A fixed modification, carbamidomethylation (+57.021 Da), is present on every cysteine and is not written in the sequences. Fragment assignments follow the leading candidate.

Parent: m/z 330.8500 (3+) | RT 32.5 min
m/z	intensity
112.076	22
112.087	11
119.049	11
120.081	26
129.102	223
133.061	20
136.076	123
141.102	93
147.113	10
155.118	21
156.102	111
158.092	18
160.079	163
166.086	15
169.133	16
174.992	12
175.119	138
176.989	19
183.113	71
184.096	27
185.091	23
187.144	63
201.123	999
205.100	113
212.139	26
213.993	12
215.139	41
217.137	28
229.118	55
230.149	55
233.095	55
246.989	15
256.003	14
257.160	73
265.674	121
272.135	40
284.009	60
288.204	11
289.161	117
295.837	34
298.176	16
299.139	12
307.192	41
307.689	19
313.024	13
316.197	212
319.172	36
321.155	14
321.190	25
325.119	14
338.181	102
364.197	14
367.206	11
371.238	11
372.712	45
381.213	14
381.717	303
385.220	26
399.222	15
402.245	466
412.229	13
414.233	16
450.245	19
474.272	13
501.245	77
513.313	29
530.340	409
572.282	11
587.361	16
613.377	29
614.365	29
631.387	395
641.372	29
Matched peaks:
112.087 imm. R-17
158.092 y1-17
175.119 y1
201.123 a2
205.100 internal MT-28
212.139 internal TK-18
229.118 b2
230.149 internal TK
233.095 internal MT
257.160 y4-17^2+
265.674 y4^2+
272.135 y2-17
289.161 y2
307.192 y5-18^2+
316.197 y5^2+
372.712 y6-18^2+
381.717 y6^2+
385.220 y3-17
402.245 y3
474.272 internal IMTK
513.313 y4-17
530.340 y4
613.377 y5-18
614.365 y5-17
631.387 y5
Suggested sequence: DIMTKLNR
Confidence: 99%
Calculated monoisotopic mass: 989.5328 Da
Organism: Homo sapiens
Measured neutral mass: 989.528 Da
Order taken from the database: D1-I2

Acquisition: The sample was prepared from Homo sapiens. Proteolysis was carried out with trypsin. MS2 fragmentation method: HCD.